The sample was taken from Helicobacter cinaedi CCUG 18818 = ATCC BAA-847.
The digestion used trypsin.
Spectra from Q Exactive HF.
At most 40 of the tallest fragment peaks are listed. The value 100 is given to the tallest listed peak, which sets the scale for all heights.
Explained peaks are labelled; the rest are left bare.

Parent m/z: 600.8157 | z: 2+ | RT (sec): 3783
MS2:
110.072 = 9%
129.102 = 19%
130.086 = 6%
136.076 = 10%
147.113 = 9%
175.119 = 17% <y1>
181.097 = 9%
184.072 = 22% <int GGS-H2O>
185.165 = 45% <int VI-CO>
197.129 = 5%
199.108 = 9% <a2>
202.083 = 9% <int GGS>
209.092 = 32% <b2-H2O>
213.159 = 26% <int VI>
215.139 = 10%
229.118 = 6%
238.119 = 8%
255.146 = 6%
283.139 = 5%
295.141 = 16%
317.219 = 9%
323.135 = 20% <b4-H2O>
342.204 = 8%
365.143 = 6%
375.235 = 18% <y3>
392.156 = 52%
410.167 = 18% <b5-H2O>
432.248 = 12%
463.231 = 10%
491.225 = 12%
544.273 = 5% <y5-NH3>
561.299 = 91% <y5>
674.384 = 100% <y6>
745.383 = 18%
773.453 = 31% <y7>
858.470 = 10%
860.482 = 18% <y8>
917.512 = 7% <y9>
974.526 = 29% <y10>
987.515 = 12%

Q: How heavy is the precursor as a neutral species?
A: Using (m/z − 1.00728) × 2, the mass is 1199.617 Da.

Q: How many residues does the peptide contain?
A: The peptide has 12 residues.

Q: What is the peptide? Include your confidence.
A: EPGGSVIGESLR
ID confidence: firm

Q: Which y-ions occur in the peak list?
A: y1, y3, y5, y6, y7, y8, y9 and y10.